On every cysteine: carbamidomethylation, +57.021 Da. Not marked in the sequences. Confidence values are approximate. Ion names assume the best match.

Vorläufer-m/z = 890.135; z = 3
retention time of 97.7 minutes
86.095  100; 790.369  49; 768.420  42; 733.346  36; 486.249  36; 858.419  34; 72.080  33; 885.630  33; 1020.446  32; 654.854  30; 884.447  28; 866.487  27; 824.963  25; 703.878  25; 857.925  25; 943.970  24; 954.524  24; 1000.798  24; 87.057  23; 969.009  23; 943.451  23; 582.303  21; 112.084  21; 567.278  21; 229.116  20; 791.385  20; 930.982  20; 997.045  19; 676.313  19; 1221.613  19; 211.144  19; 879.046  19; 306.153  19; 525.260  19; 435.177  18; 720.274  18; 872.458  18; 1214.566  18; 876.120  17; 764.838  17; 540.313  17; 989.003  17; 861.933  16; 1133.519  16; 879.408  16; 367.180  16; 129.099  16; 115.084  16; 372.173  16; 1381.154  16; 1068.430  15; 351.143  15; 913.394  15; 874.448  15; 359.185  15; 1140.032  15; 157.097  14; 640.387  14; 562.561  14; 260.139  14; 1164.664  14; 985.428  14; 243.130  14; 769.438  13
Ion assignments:
* 86.10 = Imm-L/I
* 367.18 = y7++
* 486.25 = b4
* 567.28 = y11++
* 733.35 = y7
* 768.42 = b13++
* 790.37 = y8
* 824.96 = b14++
* 857.93 = y16++
* 884.45 = parent-NH3+++
* 954.52 = b8
* 997.05 = b18++
* 1020.45 = y10
* 1164.66 = b10
Possible identities:
  IKEDPSLK[Carbamyl]PILEEIETGGPAAMMR, probability 35%
Observed mass: 2667.383 Da

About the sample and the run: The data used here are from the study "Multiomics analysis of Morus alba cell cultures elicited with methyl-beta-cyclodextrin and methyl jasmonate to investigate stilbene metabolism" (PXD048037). Sampled organism(s): Morus alba. Conditions of this sample: material: suspension culture cells; extract: total protein, phenol extraction, tryptic digest. Digestion enzyme: trypsin. The mass spectrometer used was 6550 iFunnel Q-TOF LC/MS, with CID as the fragmentation method.